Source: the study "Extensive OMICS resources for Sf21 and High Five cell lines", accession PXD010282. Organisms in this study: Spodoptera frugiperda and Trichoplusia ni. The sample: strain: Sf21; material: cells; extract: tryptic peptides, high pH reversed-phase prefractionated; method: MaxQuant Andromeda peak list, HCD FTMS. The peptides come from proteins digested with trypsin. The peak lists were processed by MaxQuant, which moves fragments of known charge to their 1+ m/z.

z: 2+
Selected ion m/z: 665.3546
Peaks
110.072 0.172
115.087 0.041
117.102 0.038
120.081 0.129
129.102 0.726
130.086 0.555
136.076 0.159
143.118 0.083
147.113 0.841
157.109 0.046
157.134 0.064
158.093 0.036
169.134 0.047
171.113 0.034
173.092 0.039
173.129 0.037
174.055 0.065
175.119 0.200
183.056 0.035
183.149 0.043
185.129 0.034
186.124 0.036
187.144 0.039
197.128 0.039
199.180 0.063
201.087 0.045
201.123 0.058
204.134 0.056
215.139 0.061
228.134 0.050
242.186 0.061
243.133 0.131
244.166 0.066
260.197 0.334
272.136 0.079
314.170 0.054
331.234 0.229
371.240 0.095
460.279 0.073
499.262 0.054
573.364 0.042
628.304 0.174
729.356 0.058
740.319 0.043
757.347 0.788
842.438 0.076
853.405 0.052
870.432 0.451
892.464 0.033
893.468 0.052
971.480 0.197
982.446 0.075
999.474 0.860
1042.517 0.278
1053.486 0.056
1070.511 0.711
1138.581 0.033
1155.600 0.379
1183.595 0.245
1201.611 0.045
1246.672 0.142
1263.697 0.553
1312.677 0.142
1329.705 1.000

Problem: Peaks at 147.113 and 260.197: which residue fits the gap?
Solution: For a gap of 113.084, the match is leucine or isoleucine (L/I), with residue mass 113.084.

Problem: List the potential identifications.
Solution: RDLNEELEALK (very strong)

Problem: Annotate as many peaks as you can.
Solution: 129.102 is y1-H2O | 130.086 is y1-NH3 | 147.113 is y1 | 157.134 is internal AL-CO | 173.092 is internal EA-CO | 185.129 is internal AL | 201.087 is internal EA | 215.139 is internal EL-CO | 228.134 is internal LN | 242.186 is y2-H2O | 243.133 is internal EL | 260.197 is y2 | 272.136 is b2 | 314.170 is internal LEA | 331.234 is y3 | 460.279 is y4 | 499.262 is b4 | 573.364 is y5 | 628.304 is b5 | 729.356 is a6 | 740.319 is b6-NH3 | 757.347 is b6 | 842.438 is a7 | 853.405 is b7-NH3 | 870.432 is b7 | 971.480 is a8 | 982.446 is b8-NH3 | 999.474 is b8 | 1042.517 is a9 | 1053.486 is b9-NH3 | 1070.511 is b9 | 1155.600 is a10 | 1183.595 is b10 | 1329.705 is precursor

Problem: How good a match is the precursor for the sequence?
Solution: Error +0.8 ppm vs. calculated m/z 665.3541.

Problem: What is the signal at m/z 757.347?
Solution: m/z 757.347 = b6; the first 6 residues (RDLNEE), charge 1+.